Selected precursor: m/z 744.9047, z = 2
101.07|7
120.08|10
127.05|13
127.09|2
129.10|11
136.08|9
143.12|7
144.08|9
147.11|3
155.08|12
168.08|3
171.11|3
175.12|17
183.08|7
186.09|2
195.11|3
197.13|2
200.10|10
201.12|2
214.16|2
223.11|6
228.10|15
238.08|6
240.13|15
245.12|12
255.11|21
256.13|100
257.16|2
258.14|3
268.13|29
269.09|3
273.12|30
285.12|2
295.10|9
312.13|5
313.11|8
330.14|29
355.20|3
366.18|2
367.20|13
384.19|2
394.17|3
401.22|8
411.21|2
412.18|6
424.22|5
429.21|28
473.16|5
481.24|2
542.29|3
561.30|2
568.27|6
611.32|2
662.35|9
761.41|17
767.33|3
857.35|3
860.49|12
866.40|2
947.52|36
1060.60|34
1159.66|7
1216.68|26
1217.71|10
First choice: (cam)-NTGVISVVTTGLDR
Posterior probability: 65%
Matched peaks:
internal-GL-CO 143.12
a1 144.08
internal-GL 171.11
y1 175.12
internal-IS 201.12
internal-TGV-H2O 240.13
a2 245.12
b2-H2O 255.11
internal-TGV 258.14
b2 273.12
b3-H2O 312.13
b3-NH3 313.11
b3 330.14
a4 401.22
b4-NH3 412.18
b4 429.21
b5 542.29
y5 561.30
b6-H2O 611.32
y6 662.35
y7 761.41
y8 860.49
y9 947.52
y10 1060.60
y11 1159.66
y12 1216.68

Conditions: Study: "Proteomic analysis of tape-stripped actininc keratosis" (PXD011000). The sample was taken from Homo sapiens. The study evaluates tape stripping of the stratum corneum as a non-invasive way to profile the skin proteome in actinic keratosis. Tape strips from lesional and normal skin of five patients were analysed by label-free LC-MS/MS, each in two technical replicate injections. Recorded for this sample: material: skin stratum corneum (tape strip); clinical group: actinic keratosis lesion. Protease: trypsin. Spectra were acquired by HCD fragmentation; the instrument was Q Exactive.